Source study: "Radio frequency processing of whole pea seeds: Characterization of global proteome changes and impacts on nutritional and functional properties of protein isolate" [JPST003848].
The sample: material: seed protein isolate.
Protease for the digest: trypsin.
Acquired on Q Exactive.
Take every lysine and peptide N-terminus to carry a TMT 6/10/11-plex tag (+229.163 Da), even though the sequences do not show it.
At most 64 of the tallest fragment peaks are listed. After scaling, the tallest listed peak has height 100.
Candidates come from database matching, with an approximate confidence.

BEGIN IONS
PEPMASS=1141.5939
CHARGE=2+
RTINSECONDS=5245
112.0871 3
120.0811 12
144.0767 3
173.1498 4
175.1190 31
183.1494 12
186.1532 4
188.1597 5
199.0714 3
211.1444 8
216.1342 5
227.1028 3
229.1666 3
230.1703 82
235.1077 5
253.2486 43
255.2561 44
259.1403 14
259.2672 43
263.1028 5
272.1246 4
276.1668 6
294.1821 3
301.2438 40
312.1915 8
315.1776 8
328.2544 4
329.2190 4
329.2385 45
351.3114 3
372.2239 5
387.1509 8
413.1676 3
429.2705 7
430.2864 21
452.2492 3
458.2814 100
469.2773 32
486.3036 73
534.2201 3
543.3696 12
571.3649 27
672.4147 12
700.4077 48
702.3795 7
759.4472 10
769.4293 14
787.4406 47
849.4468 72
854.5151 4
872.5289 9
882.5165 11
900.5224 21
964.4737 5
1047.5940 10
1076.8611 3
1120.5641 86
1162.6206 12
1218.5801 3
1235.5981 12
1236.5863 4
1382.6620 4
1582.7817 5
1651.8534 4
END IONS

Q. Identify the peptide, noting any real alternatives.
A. VEIESLFDGVDFSEPLTR, firm

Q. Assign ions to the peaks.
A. 112.0871: imm(R-NH3); 120.0811: imm(F); 175.1190: y1; 183.1494: internal-PL-CO; 211.1444: internal-PL; 227.1028: internal-EP; 230.1703: whole tag; 235.1077: internal-FS; 259.1403: y2-NH3; 263.1028: internal-FD; 272.1246: internal-DGV; 276.1668: y2; 294.1821: internal-PLT-H2O; 301.2438: a1; 312.1915: internal-PLT; 329.2385: b1; 372.2239: y3-NH3; 387.1509: internal-DGVD; 430.2864: a2; 458.2814: b2; 469.2773: y4-NH3; 486.3036: y4; 543.3696: a3; 571.3649: b3; 672.4147: a4; 700.4077: b4; 702.3795: y6; 759.4472: a5; 769.4293: b5-H2O; 787.4406: b5; 849.4468: y7; 872.5289: a6; 882.5165: b6-H2O; 900.5224: b6; 964.4737: y8; 1047.5940: b7; 1120.5641: y10; 1162.6206: b8; 1235.5981: y11; 1382.6620: y12; 1582.7817: y14

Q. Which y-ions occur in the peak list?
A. y1, y2, y4, y6, y7, y8, y10, y11, y12 and y14.

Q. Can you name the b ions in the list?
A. b1, b2, b3, b4, b5, b6, b7 and b8.

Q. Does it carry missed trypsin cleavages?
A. Missed sites: 0.